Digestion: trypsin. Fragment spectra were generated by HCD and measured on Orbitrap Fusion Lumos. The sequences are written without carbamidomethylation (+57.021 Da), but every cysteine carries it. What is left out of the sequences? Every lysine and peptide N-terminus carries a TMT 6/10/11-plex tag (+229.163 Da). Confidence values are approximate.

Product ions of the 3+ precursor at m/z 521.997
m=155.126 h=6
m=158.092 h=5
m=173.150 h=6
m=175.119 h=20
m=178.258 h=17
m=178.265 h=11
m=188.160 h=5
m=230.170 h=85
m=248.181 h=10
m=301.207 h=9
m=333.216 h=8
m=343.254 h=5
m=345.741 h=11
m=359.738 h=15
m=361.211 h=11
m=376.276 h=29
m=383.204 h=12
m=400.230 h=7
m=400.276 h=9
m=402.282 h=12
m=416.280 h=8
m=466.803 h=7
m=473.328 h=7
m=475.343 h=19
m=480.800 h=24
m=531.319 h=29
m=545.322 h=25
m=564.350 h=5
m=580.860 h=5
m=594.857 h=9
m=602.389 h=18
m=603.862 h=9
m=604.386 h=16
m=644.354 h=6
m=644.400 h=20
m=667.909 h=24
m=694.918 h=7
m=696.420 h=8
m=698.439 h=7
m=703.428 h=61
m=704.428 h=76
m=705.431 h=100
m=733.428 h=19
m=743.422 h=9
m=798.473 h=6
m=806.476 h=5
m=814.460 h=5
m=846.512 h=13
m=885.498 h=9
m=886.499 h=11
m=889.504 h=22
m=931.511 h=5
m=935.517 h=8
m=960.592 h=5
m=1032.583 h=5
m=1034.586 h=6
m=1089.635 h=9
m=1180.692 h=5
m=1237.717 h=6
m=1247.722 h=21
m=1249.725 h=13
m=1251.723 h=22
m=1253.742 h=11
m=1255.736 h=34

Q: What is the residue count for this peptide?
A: The peptide has 7 residues.

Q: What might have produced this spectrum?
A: MKIEEVK [99%]

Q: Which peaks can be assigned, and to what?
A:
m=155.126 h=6 ?
m=158.092 h=5 ?
m=173.150 h=6 ?
m=175.119 h=20 ?
m=178.258 h=17 ?
m=178.265 h=11 ?
m=188.160 h=5 ?
m=230.170 h=85 cleaved tag
m=248.181 h=10 ?
m=301.207 h=9 ?
m=333.216 h=8 a1
m=343.254 h=5 ?
m=345.741 h=11 ?
m=359.738 h=15 b2++
m=361.211 h=11 b1
m=376.276 h=29 y1
m=383.204 h=12 ?
m=400.230 h=7 ?
m=400.276 h=9 ?
m=402.282 h=12 ?
m=416.280 h=8 b3++
m=466.803 h=7 ?
m=473.328 h=7 ?
m=475.343 h=19 y2
m=480.800 h=24 b4++
m=531.319 h=29 ?
m=545.322 h=25 b5++
m=564.350 h=5 ?
m=580.860 h=5 ?
m=594.857 h=9 b6++
m=602.389 h=18 y6++
m=603.862 h=9 ?
m=604.386 h=16 y3
m=644.354 h=6 ?
m=644.400 h=20 ?
m=667.909 h=24 ?
m=694.918 h=7 ?
m=696.420 h=8 ?
m=698.439 h=7 ?
m=703.428 h=61 ?
m=704.428 h=76 ?
m=705.431 h=100 ?
m=733.428 h=19 y4
m=743.422 h=9 ?
m=798.473 h=6 ?
m=806.476 h=5 ?
m=814.460 h=5 ?
m=846.512 h=13 y5
m=885.498 h=9 ?
m=886.499 h=11 ?
m=889.504 h=22 ?
m=931.511 h=5 ?
m=935.517 h=8 ?
m=960.592 h=5 b4
m=1032.583 h=5 ?
m=1034.586 h=6 ?
m=1089.635 h=9 b5
m=1180.692 h=5 ?
m=1237.717 h=6 ?
m=1247.722 h=21 ?
m=1249.725 h=13 ?
m=1251.723 h=22 ?
m=1253.742 h=11 ?
m=1255.736 h=34 ?
Probable second peptide in the scan: AVMLPGAR/2 at m/z 522.32, with y1 (175.119) | y4 (400.230) | b2 (400.276) | b3 (531.319) | y6 (644.354) | b4 (644.400) | y7 (743.422) | b6 (798.473)